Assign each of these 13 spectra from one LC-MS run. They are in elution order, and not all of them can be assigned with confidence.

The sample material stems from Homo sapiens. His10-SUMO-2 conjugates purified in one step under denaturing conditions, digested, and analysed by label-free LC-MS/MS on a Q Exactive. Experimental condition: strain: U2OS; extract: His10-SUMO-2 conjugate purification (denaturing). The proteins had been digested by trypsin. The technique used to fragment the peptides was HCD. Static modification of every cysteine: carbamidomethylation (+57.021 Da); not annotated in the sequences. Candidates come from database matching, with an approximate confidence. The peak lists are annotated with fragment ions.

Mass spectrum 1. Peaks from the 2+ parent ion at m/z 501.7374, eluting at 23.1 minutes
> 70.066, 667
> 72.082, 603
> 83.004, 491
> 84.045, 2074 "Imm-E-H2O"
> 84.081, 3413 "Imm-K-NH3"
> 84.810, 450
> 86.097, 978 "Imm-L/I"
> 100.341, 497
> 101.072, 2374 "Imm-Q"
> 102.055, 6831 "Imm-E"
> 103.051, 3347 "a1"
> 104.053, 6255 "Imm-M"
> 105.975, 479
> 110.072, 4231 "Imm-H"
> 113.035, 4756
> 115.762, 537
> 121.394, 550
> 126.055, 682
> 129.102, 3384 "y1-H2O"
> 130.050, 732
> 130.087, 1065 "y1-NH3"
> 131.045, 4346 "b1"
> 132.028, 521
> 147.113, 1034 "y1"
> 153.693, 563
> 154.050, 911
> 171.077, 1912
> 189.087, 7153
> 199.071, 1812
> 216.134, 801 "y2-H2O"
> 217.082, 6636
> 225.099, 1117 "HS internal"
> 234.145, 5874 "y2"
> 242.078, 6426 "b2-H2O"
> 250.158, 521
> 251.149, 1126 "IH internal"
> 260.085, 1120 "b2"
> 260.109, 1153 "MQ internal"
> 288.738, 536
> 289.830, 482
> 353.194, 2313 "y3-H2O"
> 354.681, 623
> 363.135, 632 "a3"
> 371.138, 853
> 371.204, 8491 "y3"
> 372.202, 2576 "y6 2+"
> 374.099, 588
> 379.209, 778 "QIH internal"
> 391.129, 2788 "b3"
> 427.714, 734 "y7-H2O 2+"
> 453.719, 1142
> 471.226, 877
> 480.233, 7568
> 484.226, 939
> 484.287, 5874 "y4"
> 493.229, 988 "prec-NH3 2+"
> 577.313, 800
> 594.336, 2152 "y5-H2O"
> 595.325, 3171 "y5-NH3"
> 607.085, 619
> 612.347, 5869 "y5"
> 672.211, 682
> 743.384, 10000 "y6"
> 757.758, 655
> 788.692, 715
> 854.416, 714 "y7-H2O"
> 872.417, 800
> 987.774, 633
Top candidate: [Carbamyl]-SEMQIHSK, probability 99%
Formula: C40H67N13O15S
Calculated monoisotopic mass: 1001.4600 Da
Measured neutral mass: 1001.460 Da

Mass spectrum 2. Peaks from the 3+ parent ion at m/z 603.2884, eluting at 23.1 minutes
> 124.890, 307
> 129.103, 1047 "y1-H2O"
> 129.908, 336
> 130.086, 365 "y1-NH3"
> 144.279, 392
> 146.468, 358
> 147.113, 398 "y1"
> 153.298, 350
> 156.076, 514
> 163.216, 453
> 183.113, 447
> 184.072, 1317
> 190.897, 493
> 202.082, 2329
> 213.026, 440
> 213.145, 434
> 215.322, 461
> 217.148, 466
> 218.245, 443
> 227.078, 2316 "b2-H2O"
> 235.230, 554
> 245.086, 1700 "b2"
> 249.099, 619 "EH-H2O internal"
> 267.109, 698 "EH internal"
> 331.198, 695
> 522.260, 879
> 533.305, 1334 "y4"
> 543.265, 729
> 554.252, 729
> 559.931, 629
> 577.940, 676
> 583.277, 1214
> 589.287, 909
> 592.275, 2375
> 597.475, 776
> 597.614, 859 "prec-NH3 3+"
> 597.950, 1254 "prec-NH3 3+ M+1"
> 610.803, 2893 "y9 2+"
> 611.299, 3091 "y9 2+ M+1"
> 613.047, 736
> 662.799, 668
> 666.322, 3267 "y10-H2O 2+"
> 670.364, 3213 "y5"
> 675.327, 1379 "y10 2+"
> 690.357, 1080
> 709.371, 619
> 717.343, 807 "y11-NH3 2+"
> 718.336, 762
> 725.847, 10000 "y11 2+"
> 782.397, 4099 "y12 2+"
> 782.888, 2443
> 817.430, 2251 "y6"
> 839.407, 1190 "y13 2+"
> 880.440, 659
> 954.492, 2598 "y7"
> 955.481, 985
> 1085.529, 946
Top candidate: [Carbamyl]-SNLTEHEHFHTREK, probability 99%
Formula: C76H114N26O26
Calculated monoisotopic mass: 1806.8398 Da
Measured neutral mass: 1806.843 Da

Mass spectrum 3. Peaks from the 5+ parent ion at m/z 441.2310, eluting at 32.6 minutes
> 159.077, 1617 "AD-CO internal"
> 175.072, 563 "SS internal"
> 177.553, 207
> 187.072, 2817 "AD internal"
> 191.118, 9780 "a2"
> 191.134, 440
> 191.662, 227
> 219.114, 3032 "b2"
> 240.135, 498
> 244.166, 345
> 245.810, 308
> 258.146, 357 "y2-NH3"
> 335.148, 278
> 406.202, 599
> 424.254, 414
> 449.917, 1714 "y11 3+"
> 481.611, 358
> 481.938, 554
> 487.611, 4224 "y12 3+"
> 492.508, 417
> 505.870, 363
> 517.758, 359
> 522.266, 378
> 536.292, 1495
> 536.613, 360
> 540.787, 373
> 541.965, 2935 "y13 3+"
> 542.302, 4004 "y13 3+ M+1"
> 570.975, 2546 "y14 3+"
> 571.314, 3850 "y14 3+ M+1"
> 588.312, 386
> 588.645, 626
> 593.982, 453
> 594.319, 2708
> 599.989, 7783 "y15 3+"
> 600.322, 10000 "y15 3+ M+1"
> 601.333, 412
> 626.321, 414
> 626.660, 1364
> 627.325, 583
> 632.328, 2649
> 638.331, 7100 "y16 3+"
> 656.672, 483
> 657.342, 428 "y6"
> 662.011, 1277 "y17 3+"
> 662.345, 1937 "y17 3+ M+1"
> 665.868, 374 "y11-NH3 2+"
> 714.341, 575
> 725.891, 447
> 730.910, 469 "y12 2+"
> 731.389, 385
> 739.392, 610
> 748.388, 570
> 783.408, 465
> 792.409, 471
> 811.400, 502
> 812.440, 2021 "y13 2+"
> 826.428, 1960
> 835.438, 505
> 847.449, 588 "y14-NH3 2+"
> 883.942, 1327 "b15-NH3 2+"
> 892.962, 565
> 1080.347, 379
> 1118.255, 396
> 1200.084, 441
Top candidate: AFADSSYLLRHQRTHSGQK, probability 90%
Formula: C95H148N32O29
Calculated monoisotopic mass: 2201.1090 Da
Measured neutral mass: 2201.119 Da

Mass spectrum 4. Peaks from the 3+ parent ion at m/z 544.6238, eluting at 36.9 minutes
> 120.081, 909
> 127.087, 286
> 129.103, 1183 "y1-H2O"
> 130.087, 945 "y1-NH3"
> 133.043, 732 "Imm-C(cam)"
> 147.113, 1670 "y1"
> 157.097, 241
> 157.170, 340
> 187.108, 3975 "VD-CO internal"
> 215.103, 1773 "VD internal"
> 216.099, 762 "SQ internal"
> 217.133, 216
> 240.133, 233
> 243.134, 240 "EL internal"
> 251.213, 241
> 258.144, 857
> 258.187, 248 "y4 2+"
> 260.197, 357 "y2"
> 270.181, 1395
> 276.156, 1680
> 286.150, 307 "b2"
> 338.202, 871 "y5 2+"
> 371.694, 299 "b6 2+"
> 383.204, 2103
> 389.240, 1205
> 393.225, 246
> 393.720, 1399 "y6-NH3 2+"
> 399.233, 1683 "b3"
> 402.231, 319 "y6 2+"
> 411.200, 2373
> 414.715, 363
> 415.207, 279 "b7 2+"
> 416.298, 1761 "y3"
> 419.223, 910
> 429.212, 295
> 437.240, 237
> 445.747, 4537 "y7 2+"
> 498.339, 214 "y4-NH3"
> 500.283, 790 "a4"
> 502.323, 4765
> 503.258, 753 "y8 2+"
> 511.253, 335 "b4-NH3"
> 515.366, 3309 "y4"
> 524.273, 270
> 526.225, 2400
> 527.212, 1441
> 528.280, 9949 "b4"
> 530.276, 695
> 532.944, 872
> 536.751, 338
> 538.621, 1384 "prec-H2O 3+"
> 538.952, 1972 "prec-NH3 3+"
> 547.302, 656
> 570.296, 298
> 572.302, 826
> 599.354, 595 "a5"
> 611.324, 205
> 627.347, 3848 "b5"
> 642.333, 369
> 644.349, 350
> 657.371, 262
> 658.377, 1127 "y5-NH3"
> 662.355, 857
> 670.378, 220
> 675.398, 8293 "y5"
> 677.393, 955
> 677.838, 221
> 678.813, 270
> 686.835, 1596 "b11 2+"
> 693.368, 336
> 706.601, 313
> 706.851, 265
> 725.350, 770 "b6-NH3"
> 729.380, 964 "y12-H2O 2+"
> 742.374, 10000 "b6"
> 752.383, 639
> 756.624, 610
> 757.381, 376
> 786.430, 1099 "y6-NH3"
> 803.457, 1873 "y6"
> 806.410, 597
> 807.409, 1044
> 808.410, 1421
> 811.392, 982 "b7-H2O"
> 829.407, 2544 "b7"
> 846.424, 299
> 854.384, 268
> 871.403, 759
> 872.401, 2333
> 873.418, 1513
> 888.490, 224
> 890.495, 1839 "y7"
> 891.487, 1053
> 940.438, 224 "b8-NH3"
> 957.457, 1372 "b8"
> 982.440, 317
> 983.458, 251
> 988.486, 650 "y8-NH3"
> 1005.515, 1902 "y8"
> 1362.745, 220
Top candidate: RELEVDSQCVRIK, probability 99%
Formula: C67H118N22O23S
Calculated monoisotopic mass: 1630.8461 Da
Measured neutral mass: 1630.850 Da

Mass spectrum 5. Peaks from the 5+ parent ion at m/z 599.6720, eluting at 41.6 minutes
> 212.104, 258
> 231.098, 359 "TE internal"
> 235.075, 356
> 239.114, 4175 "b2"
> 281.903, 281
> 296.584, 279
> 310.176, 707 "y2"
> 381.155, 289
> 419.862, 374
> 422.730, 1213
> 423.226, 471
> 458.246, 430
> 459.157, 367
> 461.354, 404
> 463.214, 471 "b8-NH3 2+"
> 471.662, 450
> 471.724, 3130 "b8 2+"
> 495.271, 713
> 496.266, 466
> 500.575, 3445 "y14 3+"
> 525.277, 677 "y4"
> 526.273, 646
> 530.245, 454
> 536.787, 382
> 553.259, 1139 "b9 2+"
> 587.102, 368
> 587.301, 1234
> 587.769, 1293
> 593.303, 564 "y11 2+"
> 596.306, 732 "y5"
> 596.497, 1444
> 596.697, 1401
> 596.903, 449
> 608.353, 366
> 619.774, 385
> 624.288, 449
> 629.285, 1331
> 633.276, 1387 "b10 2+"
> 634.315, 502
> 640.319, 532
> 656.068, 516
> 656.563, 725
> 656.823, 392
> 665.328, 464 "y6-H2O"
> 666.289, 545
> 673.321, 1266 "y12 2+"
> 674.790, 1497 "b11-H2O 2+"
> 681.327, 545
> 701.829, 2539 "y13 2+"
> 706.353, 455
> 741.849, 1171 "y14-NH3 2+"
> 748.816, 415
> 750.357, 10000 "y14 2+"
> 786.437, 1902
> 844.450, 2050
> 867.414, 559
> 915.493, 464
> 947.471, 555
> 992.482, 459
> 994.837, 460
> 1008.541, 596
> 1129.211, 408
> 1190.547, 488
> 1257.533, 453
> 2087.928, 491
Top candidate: THTGERPYYCTEPGCGRAFASATNYK, probability 90%
Formula: C128H188N38O42S2
Calculated monoisotopic mass: 2993.3185 Da
Measured neutral mass: 2993.324 Da

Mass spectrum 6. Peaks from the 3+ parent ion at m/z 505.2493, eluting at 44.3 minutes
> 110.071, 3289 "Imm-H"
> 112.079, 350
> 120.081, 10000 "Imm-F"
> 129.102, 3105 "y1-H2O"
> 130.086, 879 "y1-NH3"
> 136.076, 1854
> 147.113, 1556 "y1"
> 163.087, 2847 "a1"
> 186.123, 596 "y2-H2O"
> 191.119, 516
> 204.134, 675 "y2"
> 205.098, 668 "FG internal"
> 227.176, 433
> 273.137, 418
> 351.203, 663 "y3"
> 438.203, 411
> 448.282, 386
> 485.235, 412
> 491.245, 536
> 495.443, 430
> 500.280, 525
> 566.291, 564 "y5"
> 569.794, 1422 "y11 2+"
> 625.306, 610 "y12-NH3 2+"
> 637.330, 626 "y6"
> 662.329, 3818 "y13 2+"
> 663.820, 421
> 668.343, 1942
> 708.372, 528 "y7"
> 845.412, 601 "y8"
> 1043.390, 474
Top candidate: [Carbamyl]-FGQGVHHAASQFGK, probability 99%
Formula: C67H96N22O19
Calculated monoisotopic mass: 1512.7222 Da
Measured neutral mass: 1512.726 Da

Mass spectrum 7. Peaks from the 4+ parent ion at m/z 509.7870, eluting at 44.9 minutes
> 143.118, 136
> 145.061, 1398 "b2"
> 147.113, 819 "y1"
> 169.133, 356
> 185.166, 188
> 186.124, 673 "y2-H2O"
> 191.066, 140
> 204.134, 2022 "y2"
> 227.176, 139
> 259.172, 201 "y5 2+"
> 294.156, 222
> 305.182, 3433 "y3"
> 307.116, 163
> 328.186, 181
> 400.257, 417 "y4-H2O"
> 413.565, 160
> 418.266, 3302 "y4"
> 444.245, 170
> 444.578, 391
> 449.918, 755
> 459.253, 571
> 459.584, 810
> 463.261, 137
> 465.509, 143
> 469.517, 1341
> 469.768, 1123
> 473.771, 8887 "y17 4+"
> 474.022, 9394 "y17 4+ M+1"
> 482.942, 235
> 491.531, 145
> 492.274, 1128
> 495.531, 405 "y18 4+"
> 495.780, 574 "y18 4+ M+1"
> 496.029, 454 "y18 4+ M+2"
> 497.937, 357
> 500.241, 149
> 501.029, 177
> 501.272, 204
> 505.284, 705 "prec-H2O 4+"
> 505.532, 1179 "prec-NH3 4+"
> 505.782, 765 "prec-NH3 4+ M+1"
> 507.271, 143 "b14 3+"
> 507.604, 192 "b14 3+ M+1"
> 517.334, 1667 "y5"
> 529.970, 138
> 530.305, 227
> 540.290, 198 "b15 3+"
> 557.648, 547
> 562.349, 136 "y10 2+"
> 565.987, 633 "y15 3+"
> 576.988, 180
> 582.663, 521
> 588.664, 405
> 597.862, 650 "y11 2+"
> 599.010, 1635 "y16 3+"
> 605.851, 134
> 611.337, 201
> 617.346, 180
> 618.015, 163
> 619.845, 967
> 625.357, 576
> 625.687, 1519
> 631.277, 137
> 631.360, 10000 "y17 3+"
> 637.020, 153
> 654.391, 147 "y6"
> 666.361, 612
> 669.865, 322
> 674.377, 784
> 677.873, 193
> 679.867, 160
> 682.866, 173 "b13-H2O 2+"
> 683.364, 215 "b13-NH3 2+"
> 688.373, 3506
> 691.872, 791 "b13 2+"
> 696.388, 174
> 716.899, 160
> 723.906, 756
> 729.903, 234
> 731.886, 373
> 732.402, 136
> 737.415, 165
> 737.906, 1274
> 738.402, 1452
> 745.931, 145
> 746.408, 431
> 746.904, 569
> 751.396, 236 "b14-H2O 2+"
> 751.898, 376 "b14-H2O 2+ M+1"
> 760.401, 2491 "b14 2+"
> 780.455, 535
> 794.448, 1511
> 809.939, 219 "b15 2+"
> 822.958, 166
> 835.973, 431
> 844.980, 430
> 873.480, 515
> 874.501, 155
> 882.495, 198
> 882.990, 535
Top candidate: GSPVRCGQAVRLTHVLTGK, probability 99%
Formula: C86H150N30O25S
Calculated monoisotopic mass: 2035.1109 Da
Measured neutral mass: 2035.119 Da

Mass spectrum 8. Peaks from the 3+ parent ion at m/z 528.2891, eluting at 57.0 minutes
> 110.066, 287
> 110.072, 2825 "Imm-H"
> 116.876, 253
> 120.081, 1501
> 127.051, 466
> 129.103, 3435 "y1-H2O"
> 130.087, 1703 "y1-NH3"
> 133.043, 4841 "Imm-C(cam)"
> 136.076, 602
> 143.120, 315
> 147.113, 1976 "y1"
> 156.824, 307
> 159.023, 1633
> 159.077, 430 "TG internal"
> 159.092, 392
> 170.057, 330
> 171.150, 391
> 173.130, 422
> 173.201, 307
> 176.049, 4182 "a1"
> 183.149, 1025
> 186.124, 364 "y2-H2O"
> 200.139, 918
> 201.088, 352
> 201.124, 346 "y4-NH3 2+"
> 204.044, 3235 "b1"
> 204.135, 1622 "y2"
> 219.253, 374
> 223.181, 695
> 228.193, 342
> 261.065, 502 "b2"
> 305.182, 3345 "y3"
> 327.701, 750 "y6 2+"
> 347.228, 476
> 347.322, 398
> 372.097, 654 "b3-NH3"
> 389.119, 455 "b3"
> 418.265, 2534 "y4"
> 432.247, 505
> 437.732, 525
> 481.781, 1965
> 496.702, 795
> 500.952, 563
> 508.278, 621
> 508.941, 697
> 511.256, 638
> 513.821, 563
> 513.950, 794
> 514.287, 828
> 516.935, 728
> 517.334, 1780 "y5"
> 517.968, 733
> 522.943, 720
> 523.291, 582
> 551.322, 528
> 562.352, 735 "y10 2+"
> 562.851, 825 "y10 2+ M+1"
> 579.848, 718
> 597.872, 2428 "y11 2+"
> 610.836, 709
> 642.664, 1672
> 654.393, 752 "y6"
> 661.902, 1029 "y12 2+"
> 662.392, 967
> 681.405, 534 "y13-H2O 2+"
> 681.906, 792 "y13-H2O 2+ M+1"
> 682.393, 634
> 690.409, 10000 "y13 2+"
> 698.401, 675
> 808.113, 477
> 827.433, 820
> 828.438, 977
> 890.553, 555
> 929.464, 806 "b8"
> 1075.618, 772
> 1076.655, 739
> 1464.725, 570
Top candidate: [Carbamyl]-CGQAVRLTHVLTGK, probability 99%
Formula: C66H115N23O20S
Calculated monoisotopic mass: 1581.8409 Da
Measured neutral mass: 1581.845 Da

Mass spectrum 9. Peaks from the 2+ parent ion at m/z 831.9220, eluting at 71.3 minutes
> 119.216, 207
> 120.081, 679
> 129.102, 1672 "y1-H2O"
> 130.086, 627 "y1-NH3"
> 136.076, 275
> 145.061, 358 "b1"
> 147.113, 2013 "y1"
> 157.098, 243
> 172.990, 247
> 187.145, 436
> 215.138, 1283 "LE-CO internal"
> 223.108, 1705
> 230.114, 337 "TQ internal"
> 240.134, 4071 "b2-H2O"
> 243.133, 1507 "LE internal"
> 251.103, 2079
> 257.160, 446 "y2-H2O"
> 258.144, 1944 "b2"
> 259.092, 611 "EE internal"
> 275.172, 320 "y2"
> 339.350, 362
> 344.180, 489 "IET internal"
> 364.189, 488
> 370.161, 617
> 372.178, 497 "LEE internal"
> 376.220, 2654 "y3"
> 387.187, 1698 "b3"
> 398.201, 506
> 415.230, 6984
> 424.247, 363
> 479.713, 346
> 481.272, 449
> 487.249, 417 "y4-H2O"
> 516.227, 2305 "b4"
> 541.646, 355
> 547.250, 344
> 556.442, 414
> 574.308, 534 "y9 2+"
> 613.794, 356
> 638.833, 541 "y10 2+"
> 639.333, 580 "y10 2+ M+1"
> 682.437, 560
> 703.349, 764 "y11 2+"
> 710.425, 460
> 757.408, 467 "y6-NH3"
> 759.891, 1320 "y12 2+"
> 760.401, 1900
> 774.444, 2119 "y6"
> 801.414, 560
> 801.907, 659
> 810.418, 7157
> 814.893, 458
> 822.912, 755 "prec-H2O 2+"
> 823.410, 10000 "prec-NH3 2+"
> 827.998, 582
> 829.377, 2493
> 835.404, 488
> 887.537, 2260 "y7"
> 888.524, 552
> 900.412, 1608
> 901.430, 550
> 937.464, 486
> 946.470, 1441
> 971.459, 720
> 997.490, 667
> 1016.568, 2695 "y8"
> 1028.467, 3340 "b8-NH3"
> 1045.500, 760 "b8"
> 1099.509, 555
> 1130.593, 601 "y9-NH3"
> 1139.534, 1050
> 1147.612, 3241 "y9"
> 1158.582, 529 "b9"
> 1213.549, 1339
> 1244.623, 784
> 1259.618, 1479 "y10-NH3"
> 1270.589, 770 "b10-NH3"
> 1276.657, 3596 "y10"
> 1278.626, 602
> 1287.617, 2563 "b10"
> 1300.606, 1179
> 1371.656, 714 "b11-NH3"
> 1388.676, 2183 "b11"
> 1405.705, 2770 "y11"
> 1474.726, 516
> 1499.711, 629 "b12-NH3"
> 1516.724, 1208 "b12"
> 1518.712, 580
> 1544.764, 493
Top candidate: [Carbamyl]-TLEEMELRIETQK, probability 99%
Formula: C69H119N19O26S
Calculated monoisotopic mass: 1661.8294 Da
Measured neutral mass: 1661.829 Da

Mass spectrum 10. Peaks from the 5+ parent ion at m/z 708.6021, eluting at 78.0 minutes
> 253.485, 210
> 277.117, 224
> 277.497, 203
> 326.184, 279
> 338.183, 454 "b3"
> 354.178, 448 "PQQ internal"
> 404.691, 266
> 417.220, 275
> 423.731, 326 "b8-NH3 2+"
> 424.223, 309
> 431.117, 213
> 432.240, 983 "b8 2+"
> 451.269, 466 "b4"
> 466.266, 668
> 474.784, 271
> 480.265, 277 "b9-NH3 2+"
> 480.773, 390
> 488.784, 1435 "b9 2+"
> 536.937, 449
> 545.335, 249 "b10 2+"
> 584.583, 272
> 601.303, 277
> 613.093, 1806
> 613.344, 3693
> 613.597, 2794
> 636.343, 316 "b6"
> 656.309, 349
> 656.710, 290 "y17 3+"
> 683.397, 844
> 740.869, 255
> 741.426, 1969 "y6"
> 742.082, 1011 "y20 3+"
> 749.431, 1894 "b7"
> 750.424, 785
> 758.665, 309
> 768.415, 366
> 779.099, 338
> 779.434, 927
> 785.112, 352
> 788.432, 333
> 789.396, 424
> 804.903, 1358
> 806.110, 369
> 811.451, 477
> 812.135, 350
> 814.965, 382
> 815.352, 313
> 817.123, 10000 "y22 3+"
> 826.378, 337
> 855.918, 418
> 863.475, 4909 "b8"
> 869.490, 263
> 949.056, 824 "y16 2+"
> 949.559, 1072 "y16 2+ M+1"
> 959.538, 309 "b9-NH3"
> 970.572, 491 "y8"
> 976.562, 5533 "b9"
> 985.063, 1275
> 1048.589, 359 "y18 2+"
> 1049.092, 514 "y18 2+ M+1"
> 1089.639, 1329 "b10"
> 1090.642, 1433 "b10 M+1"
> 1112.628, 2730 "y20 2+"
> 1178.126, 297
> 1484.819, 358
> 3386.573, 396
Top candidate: TVHLANLNLLPQGAQATSELRQVLTKPQQQIK with an M+1 precursor, probability 55%; or TVHLANLNLLPQ[Deamidated]GAQATSELRQVLTKPQQQIK, probability 25%; or TVHLANLNLLPQGAQATSELRQ[Deamidated]VLTKPQQQIK, probability 5%
Measured neutral mass: 3537.974 Da (M+1 peak)

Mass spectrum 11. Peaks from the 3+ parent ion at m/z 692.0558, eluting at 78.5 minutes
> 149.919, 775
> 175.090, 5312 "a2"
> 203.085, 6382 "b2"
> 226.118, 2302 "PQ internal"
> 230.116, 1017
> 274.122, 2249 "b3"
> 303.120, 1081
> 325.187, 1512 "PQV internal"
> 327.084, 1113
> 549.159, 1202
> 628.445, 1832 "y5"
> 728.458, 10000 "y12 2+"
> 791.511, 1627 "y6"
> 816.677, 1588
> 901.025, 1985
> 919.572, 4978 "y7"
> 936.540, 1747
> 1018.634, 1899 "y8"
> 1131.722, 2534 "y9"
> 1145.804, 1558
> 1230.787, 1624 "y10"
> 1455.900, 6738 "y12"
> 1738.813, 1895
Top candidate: MAASGAEPQVLVQYLVLRK with an M+1 precursor, probability 90%
Formula: C93H157N25O26S
Calculated monoisotopic mass: 2072.1452 Da
Measured neutral mass: 2073.146 Da (M+1 peak)

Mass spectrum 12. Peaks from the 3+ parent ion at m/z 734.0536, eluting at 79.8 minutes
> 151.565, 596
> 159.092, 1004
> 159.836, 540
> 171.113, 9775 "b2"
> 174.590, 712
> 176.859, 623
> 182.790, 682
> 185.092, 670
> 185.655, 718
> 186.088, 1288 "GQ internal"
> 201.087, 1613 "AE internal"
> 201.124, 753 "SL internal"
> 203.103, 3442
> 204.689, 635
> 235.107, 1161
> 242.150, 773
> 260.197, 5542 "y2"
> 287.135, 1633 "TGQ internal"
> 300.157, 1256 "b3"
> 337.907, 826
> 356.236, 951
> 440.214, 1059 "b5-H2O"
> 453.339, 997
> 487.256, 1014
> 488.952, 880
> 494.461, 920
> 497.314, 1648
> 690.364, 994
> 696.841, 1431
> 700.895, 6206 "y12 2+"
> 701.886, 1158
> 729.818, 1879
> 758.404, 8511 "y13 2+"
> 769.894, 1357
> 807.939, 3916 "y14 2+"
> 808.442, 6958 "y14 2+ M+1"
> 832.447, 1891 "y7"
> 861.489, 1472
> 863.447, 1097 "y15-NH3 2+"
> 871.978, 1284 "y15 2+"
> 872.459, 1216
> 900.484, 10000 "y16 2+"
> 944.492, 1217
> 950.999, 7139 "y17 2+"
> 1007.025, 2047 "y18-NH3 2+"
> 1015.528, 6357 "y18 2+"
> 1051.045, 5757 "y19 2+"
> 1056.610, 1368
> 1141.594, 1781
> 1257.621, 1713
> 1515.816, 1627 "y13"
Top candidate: VAETGQVDGELIRSLEQDLK, probability 99%
Formula: C93H158N26O35
Calculated monoisotopic mass: 2199.1383 Da
Measured neutral mass: 2199.139 Da

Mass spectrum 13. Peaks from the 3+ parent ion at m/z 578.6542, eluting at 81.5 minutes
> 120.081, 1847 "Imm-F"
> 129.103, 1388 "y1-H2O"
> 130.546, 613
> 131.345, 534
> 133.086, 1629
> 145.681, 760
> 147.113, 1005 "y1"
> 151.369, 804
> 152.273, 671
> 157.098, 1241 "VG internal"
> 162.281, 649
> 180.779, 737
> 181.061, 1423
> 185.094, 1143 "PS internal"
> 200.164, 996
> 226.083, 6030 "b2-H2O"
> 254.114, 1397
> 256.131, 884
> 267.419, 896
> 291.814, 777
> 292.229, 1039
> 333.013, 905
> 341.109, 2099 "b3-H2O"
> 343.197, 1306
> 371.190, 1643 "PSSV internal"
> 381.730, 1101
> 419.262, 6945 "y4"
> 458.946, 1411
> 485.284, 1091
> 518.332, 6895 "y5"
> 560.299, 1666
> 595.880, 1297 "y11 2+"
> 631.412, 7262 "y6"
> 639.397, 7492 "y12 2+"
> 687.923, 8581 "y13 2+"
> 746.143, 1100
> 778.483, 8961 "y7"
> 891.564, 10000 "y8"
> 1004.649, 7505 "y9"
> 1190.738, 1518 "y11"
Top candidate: ENDPSSVLLFLVGSKK with an M+1 precursor, probability 90%
Formula: C78H129N19O25
Calculated monoisotopic mass: 1731.9407 Da
Measured neutral mass: 1732.941 Da (M+1 peak)